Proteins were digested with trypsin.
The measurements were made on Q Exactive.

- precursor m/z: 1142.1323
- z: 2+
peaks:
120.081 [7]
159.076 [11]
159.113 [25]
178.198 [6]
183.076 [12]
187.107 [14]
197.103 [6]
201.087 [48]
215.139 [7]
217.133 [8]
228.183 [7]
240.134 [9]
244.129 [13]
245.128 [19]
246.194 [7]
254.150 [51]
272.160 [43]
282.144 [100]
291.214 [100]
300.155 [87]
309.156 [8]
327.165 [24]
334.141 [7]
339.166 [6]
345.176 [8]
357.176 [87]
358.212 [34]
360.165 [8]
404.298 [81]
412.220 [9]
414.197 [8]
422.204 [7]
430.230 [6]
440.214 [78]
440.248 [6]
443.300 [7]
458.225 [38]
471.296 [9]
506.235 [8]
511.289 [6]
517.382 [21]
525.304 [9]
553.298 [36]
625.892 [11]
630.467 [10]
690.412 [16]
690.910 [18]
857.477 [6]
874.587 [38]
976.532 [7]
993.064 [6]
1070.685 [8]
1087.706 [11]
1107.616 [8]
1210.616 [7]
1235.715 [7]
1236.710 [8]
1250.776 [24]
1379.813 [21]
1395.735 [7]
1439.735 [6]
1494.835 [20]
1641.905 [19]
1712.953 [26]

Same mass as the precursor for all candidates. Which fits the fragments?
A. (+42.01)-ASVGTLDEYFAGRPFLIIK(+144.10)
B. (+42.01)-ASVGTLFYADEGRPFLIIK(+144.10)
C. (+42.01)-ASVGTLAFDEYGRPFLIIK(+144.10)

Best fit: C
Looking at matched b and y ions, we get 11 for A, 11 for B and 17 for C.

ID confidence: 99%
Explained peaks: y1 at 291.21 | b3-18 at 282.14 | b3 at 300.16 | b4 at 357.18 | y2 at 404.30 | b5-18 at 440.21 | b2 at 201.09 | a3 at 272.16 | b5 at 458.23 | y6 at 874.59 | b6-18 at 553.30 | int. PFL at 358.21 | y13 at 1712.95 | int. SV-28 at 159.11 | y9 at 1250.78 | y3 at 517.38 | y10 at 1379.81 | y11 at 1494.84 | int. PF at 245.13 | y12 at 1641.91 | y10^2 iso1 at 690.91 | y10^2 at 690.41 | int. SV at 187.11 | int. SVG at 244.13 | b2-18 at 183.08 | int. GT at 159.08 | y9^2 at 625.89 | y8 at 1087.71 | y4 at 630.47 | int. PFLI at 471.30 | int. SVGT at 345.18 | y8-17 at 1070.69 | int. PF-28 at 217.13 | int. EYGR at 506.24 | int. AFD at 334.14 | int. TL at 215.14 | imm. F at 120.08 | b4-18 at 339.17 | a5 at 430.23